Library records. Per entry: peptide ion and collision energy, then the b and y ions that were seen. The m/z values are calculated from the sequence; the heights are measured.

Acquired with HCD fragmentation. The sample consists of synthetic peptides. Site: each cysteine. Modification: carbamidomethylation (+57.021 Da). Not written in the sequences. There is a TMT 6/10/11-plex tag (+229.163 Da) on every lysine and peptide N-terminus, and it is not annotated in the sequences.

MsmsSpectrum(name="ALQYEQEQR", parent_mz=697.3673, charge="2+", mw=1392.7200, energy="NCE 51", peak_list=[(175.12,56,"y1"),(301.21,100,"b1"),(303.18,36,"y2"),(414.29,73,"b2"),(432.22,3,"y3"),(542.35,81,"b3"),(560.28,9,"y4"),(689.32,2,"y5"),(705.41,15,"b4"),(834.46,8,"b5")])

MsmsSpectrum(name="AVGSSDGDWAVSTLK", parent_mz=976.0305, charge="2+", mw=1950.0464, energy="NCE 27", peak_list=[(301.21,50,"b1"),(376.28,70,"y1"),(400.28,59,"b2"),(457.30,18,"b3"),(489.36,23,"y2"),(544.33,14,"b4"),(590.41,27,"y3"),(631.36,14,"b5"),(677.44,66,"y4"),(746.39,93,"b6"),(776.51,27,"y5"),(803.41,5,"b7"),(825.93,7,"y14²⁺"),(847.55,20,"y6"),(918.44,100,"b8"),(1033.62,70,"y7"),(1104.52,16,"b9"),(1175.55,16,"b10"),(1205.67,48,"y9"),(1274.62,20,"b11"),(1320.70,5,"y10"),(1361.65,2,"b12"),(1407.73,5,"y11"),(1462.70,5,"b13"),(1551.79,9,"y13"),(1575.79,2,"b14")])

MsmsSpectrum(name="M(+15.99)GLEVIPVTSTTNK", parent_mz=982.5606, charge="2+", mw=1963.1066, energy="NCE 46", peak_list=[(376.28,100,"y1"),(377.21,23,"b1"),(434.23,23,"b2"),(490.32,69,"y2"),(547.31,20,"b3"),(591.37,55,"y3"),(676.35,58,"b4"),(692.41,31,"y4"),(775.42,14,"b5"),(779.45,35,"y5"),(880.49,27,"y6"),(888.51,3,"b6"),(979.56,5,"y7"),(1076.61,32,"y8"),(1189.70,3,"y9")])

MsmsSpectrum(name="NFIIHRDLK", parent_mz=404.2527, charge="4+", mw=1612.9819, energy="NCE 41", peak_list=[(299.85,2,"y5³⁺"),(344.21,100,"b1"),(376.28,11,"y1"),(380.75,6,"y4²⁺"),(449.28,22,"y5²⁺"),(489.36,12,"y2"),(491.28,52,"b2"),(505.82,20,"y6²⁺"),(562.36,2,"y7²⁺"),(604.39,17,"y3"),(854.51,6,"b5")])

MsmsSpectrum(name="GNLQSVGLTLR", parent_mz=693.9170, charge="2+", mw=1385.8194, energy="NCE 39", peak_list=[(175.12,100,"y1"),(287.19,21,"b1"),(288.20,16,"y2"),(389.25,5,"y3"),(401.23,36,"b2"),(514.32,23,"b3"),(559.36,15,"y5"),(642.38,41,"b4"),(658.42,7,"y6"),(729.41,42,"b5"),(745.46,23,"y7"),(828.48,24,"b6"),(873.52,17,"y8"),(885.50,50,"b7"),(986.60,12,"y9"),(998.58,17,"b8"),(1099.63,15,"b9"),(1100.64,15,"y10")])

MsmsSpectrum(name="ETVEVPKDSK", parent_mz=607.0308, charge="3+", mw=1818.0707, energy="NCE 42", peak_list=[(359.21,45,"b1"),(376.28,34,"y1"),(460.26,34,"b2"),(463.31,80,"y2"),(516.83,56,"y5²⁺"),(559.33,25,"b3"),(566.36,24,"y6²⁺"),(578.33,20,"y3"),(621.38,7,"b7²⁺"),(630.88,7,"y7²⁺"),(678.89,29,"b8²⁺"),(680.42,10,"y8²⁺"),(688.37,100,"b4"),(722.41,5,"b9²⁺"),(730.94,16,"y9²⁺"),(787.44,49,"b5"),(935.59,4,"y4"),(1032.65,24,"y5"),(1131.71,6,"y6"),(1260.76,3,"y7")])

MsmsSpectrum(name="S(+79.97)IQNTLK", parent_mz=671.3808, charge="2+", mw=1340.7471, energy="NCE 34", peak_list=[(376.28,100,"y1"),(397.17,49,"b1"),(489.36,40,"y2"),(510.25,1,"b2"),(590.41,32,"y3"),(638.31,10,"b3"),(704.45,35,"y4"),(752.35,5,"b4"),(832.51,25,"y5"),(945.59,18,"y6"),(966.49,2,"b6")])

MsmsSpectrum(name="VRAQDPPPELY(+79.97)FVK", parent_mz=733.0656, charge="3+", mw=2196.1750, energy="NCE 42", peak_list=[(243.17,5,"b2²⁺"),(278.69,3,"b3²⁺"),(329.24,8,"b1"),(342.72,13,"b4²⁺"),(376.28,39,"y1"),(400.23,100,"b5²⁺"),(448.76,20,"b6²⁺"),(475.34,15,"y2"),(485.34,4,"b2"),(497.29,8,"b7²⁺"),(545.81,2,"b8²⁺"),(556.38,6,"b3"),(602.81,3,"y7²⁺"),(610.34,4,"b9²⁺"),(622.41,14,"y3"),(651.34,6,"y8²⁺"),(684.44,5,"b4"),(799.46,31,"b5"),(865.44,5,"y4"),(978.53,3,"y5"),(1204.62,3,"y7")])

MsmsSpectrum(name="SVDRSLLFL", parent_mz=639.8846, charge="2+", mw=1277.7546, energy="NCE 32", peak_list=[(132.10,5,"y1"),(279.17,45,"y2"),(317.20,10,"b1"),(344.20,15,"b4²⁺"),(387.72,15,"b5²⁺"),(392.25,2,"y3"),(416.27,4,"b2"),(444.26,15,"b6²⁺"),(500.80,56,"b7²⁺"),(531.30,41,"b3"),(574.34,100,"b8²⁺"),(748.47,31,"y6"),(863.50,3,"y7"),(962.57,5,"y8"),(1000.60,10,"b7"),(1147.67,3,"b8")])

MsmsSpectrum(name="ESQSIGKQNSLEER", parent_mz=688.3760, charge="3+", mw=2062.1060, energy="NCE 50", peak_list=[(175.12,100,"y1"),(217.11,1,"y3²⁺"),(304.16,66,"y2"),(359.21,52,"b1"),(433.20,6,"y3"),(438.21,1,"y7²⁺"),(446.24,34,"b2"),(574.30,45,"b3"),(594.85,6,"b7²⁺"),(658.88,4,"b8²⁺"),(661.34,46,"b4"),(701.90,2,"y10²⁺"),(715.90,5,"b9²⁺"),(745.41,6,"y11²⁺"),(747.36,7,"y6"),(774.42,11,"b5"),(831.44,12,"b6"),(875.42,5,"y7"),(1289.70,2,"y9")])

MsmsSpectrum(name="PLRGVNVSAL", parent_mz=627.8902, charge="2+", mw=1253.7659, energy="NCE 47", peak_list=[(132.10,46,"y1"),(203.14,25,"y2"),(327.22,17,"b1"),(376.75,12,"b5²⁺"),(433.77,100,"b6²⁺"),(440.31,41,"b2"),(483.31,11,"b7²⁺"),(526.82,18,"b8²⁺"),(596.41,9,"b3"),(653.43,6,"b4"),(752.50,11,"b5"),(866.54,43,"b6")])

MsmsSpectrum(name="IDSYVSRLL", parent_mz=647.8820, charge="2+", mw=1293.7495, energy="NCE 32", peak_list=[(132.10,4,"y1"),(245.19,15,"y2"),(343.25,32,"b1"),(401.29,2,"y3"),(458.28,88,"b2"),(488.32,6,"y4"),(525.79,100,"b7²⁺"),(545.31,14,"b3"),(582.33,35,"b8²⁺"),(587.39,6,"y5"),(708.38,33,"b4"),(750.45,7,"y6"),(807.45,36,"b5"),(837.48,70,"y7"),(894.48,7,"b6"),(952.51,37,"y8")])

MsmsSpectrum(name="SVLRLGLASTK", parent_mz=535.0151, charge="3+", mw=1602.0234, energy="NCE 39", peak_list=[(239.17,4,"y2²⁺"),(317.20,17,"b1"),(343.23,45,"b4²⁺"),(376.28,50,"y1"),(416.27,41,"b2"),(428.28,12,"b6²⁺"),(477.32,47,"y2"),(484.83,12,"b7²⁺"),(520.34,47,"b8²⁺"),(537.85,6,"y8²⁺"),(563.86,10,"b9²⁺"),(564.36,100,"y3"),(594.39,8,"y9²⁺"),(614.38,9,"b10²⁺"),(635.39,84,"y4"),(643.92,13,"y10²⁺"),(685.46,4,"b4"),(748.48,12,"y5"),(805.50,26,"y6"),(918.58,17,"y7"),(1039.68,4,"b8"),(1126.71,3,"b9")])